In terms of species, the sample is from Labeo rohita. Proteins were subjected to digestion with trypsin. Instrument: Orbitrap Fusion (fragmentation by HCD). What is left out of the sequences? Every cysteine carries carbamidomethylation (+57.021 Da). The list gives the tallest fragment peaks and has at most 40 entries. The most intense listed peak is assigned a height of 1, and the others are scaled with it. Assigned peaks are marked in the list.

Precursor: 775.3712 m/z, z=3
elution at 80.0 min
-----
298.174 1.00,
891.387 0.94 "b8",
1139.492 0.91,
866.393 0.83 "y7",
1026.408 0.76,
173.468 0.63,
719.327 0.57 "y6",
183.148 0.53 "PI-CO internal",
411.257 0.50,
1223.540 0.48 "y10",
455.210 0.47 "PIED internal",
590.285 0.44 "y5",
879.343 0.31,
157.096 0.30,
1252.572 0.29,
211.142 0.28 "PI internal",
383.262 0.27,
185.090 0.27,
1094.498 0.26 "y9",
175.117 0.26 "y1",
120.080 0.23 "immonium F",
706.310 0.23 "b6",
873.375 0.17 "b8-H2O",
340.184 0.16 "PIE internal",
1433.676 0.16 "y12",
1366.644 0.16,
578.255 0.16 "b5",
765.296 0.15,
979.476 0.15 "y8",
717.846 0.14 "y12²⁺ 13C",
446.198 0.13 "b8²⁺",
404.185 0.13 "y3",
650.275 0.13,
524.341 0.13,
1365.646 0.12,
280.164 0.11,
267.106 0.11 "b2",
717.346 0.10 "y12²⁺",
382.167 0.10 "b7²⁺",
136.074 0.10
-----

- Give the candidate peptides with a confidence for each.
  EHPDVQGQPIEDLFESVNDR
Chance of being right: 0.90

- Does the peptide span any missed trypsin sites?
  None were missed.

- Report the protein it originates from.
  Protein ERGIC-53 (H4Q32_019658, A0ABQ8LMD2), residues 318 to 337; number of other genes with the same peptide: 1.

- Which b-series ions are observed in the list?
  b2, b5, b6, b7 and b8.